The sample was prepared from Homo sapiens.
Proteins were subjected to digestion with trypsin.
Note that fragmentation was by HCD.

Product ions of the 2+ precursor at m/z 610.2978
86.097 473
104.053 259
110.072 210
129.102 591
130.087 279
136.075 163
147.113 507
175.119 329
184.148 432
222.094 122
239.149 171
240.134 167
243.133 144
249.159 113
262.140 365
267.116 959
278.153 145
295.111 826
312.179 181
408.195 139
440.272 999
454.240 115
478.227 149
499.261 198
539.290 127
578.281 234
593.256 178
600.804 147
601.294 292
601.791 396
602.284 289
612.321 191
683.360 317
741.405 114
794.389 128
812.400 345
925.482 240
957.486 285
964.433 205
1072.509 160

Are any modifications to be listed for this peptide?
Yes. Reportable: deamidation on N7.

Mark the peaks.
147.11 is y1, 440.27 is y3, 612.32 is y5, 683.36 is y6, 812.40 is y7, 925.48 is y8, 295.11 is b2, 408.20 is b3, 129.10 is y1-H2O, 130.09 is y1-NH3, 794.39 is y7-H2O, 454.24 is y8-H2O^2, 267.12 is a2, 601.29 is prec-H2O^2, 243.13 is IE internal, 86.10 is imm. L/I, 104.05 is imm. M, 110.07 is imm. H, 136.08 is imm. Y, 601.79 is prec-H2O^2 M+1

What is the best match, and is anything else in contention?
MYIEAGN[Deamidated]HRK
Match probability: 99%
Alternatives: none close